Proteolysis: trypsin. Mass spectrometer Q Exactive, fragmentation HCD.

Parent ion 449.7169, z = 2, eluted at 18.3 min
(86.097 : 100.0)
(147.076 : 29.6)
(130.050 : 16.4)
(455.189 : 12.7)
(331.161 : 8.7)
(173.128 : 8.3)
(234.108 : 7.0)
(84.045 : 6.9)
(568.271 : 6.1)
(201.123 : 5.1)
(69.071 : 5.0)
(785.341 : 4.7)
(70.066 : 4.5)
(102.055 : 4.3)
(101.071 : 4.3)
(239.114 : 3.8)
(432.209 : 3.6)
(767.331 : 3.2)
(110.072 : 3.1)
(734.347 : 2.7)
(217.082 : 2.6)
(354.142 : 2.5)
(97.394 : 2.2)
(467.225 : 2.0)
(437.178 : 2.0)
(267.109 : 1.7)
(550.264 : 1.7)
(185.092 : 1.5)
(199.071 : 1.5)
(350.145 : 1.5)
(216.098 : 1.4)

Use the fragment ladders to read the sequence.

A precursor at m/z 449.7169 with charge 2+ means a neutral mass of 897.419 Da.

Start at 19.018 (water plus a proton) and follow the y series from the C-terminus:
y1 147.076: +128.058 = Q
y2 234.108: +87.032 = S
y3 331.161: +97.053 = P
y4 432.209: +101.048 = T
y? 785.341: +353.132 = a gap, not read here
Delta mass, final y ion to intact peptide (MH+): 113.09 = L/I

Here is the b series, read from the N-terminus and starting from a proton (1.007):
b2 201.123: +200.116 = a gap that may be L/I + S, or T + V (this step gives no order)
b4 467.225: +266.102 = a gap that may be E + H (this step gives no order)
b5 568.271: +101.046 = T
Delta (MH+ - H2O - last b): 312.14 = a gap, not read here

Between the cleavages of b 201.123 and y 785.341, by the precursor mass: 87.03 = S

These singly charged ions give only part of the sequence: LS[266.102 Da]TPSQ. Read L as L or I.

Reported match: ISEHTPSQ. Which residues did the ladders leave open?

266.102 = EH (calculated 266.102)
The whole peptide comes to 897.419 Da, against 897.419 measured.

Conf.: 99%
Fragment ions: 86.097 immonium L/I, 147.076 y1, 130.050 y1-NH3, 455.189 internal SEHT, 331.161 y3, 173.128 a2, 234.108 y2, 84.045 immonium E-H2O, 568.271 b5, 201.123 b2, 785.341 y7, 70.066 immonium P, 102.055 immonium E, 101.071 immonium Q, 239.114 internal HT, 432.209 y4, 767.331 y7-H2O, 110.072 immonium H, 734.347 b7-H2O, 217.082 y2-NH3, 354.142 internal SEH, 467.225 b4, 267.109 internal EH, 550.264 b5-H2O, 185.092 internal PS, 216.098 y2-H2O